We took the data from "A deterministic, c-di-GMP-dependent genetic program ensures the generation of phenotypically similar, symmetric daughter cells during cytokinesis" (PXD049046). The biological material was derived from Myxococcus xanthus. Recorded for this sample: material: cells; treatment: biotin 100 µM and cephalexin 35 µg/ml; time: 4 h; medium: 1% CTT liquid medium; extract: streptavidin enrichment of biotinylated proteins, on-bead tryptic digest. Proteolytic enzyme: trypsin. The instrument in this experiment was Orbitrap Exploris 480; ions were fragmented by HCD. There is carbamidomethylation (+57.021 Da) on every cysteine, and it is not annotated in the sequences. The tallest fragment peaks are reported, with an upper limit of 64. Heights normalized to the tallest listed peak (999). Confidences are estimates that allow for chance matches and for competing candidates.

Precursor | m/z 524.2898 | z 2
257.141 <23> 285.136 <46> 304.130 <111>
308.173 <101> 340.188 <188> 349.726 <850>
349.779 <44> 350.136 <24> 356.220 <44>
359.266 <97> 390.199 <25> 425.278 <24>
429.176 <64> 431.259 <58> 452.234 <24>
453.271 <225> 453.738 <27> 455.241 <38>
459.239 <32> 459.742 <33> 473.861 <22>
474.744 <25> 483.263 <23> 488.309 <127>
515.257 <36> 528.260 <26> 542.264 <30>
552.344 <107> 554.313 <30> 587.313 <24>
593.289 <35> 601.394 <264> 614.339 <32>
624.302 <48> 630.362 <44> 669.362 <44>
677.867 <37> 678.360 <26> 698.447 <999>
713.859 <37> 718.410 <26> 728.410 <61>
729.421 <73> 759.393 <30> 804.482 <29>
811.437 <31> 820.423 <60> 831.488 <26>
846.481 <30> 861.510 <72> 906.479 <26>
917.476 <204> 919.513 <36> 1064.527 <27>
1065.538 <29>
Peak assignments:
  698.447 y6
  349.726 y6^2
  601.394 y5
  453.271 internal PLEL
  340.188 internal PLE
  488.309 y4
  552.344 internal PLELV
  359.266 y3
  861.510 y7
  429.176 b4-H2O
  431.259 y7^2
  356.220 internal LEL
  542.264 b5-H2O
  350.136 b3
Best match: EGYPLELVK (99%)
Modifications: none | Molecular formula: C49H78N10O15 | Monoisotopic mass: 1046.5648 Da | Explained intensity: 65% | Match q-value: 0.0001 | Measured neutral mass: 1046.565 Da